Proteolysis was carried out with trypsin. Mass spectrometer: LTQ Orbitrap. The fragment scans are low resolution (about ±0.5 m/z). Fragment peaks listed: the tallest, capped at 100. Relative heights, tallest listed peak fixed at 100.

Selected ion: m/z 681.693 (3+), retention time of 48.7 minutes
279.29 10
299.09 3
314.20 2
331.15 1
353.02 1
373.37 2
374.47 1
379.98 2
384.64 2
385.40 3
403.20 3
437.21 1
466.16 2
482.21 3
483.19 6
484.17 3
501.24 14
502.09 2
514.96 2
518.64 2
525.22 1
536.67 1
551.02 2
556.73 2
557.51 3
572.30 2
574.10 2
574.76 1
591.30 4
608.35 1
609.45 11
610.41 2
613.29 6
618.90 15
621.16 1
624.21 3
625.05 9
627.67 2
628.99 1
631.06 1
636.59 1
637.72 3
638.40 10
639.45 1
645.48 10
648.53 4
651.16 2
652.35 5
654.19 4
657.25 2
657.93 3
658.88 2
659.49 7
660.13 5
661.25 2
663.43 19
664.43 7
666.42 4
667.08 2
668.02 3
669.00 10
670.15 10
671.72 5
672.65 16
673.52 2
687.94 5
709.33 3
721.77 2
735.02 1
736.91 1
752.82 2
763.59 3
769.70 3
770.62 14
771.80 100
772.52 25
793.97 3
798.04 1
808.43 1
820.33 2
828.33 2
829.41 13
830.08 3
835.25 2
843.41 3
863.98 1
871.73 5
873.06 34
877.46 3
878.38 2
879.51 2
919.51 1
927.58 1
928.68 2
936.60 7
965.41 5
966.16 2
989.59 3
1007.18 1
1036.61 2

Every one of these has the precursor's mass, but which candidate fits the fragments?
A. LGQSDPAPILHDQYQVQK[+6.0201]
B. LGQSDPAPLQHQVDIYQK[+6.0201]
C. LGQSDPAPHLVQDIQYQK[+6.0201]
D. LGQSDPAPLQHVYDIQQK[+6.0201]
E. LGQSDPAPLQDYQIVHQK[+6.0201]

Answer: B
Matching b and y ions: 13 for A, 19 for B, 12 for C, 16 for D and 15 for E.

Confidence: 99%
Peaks accounted for:
m/z 279.29: y4^2
m/z 501.24: b5
m/z 502.09: b5 M+1
m/z 557.51: y4
m/z 672.65: y5
m/z 673.52: y5 M+1
m/z 771.80: y13^2 or y6
m/z 829.41: y14^2
m/z 873.06: y15^2
m/z 1036.61: y8